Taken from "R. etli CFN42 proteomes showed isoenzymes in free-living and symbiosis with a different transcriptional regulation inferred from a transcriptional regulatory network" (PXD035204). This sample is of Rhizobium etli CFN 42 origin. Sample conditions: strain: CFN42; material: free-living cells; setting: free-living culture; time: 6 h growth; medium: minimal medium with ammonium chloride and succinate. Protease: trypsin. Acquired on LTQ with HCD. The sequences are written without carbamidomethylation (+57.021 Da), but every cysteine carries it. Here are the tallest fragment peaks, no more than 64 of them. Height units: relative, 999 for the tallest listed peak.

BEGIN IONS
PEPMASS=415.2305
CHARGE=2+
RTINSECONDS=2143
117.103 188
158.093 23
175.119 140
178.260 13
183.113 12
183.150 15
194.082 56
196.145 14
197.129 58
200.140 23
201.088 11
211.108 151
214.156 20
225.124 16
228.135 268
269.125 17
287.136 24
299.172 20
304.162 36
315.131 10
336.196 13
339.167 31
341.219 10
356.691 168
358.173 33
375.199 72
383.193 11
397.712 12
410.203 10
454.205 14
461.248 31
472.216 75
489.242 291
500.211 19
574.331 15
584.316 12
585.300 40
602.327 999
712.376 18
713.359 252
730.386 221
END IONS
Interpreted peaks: y1 +R = 175.119, y2 +E = 304.162, y3 +A = 375.199, y4 +N = 489.242, y5 +L = 602.327, y6 +Q = 730.386, b2 +VQ = 228.135, b3 +L = 341.219, y1-NH3 = 158.093, y2-NH3 = 287.136, y3-NH3 = 358.173, y4-NH3 = 472.216, y5-H2O = 584.316, y5-NH3 = 585.300, y6-H2O = 712.376, y6-NH3 = 713.359, y6-H2O++ = 356.691, b2-NH3 = 211.108, a2 = 200.140, AE internal = 201.088, LNA internal = 299.172, NAE internal = 315.131
Top candidate: VQLNAER (prob. 99%)
Modified residues: none
Formula: C34H60N12O12
Intensity explained: 84%
Bonds covered: 6 of 6
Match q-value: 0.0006
From protein: Small ribosomal subunit protein bS16 (rpsP, Q2K382)
Position in protein: 52-58
Residues the ladder does not order: none